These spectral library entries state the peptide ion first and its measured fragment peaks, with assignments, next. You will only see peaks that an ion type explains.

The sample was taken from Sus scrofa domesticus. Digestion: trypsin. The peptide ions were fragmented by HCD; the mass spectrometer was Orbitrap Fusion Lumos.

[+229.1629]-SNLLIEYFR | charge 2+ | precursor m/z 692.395
120.081 381 F immonium
136.076 276 Y immonium
158.092 138 y1-NH3
175.119 543 y1
230.170 999 tag ion
305.160 197 y2-NH3
317.202 103 b1
431.245 272 b2
485.250 280 y3
516.334 279 a3
544.329 566 b3
657.413 772 b4
727.376 104 y5
770.496 301 b5
899.538 359 b6
1067.586 113 y8
Confidence: 0.99

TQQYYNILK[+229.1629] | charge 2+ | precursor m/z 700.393
136.075 141 Y immonium
212.102 48 b2-H2O
230.113 219 b2
230.170 999 tag ion
358.172 64 b3
376.276 351 y1
489.360 360 y2
602.444 100 y3
716.486 124 y4
879.549 95 y5
1042.614 55 y6
Confidence: 0.99

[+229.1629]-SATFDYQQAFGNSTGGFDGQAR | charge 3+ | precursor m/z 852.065
120.081 137 F immonium
136.076 320 Y immonium
175.119 106 y1
229.129 33 y2-NH3
230.170 236 tag ion
257.124 30 internal QQ
263.102 42 internal FD
292.129 50 internal YQ
317.202 46 b1
388.239 82 b2
431.236 350 y4
471.276 38 b3-H2O
489.287 192 b3
546.263 35 y5
608.361 39 a4
636.355 126 b4
750.352 34 y7
751.382 999 b5
807.374 113 y8
886.450 60 a6
908.421 76 y9
914.445 186 b6
995.453 67 y10
1014.508 40 a7
1042.504 121 b7
1166.517 85 y12
1170.562 39 b8
1313.585 47 y13
Confidence: 0.99

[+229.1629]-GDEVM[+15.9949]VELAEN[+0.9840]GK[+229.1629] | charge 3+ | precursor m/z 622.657
230.170 999 tag ion
376.276 522 y1
433.297 769 y2
531.261 389 b3
548.324 512 y3
602.334 98 a4
630.329 762 b4
677.367 181 y4
713.366 191 b5-CH4SO
748.404 183 y5
777.365 531 b5
941.476 106 b7-CH4SO
1005.475 145 b7
Confidence: 0.99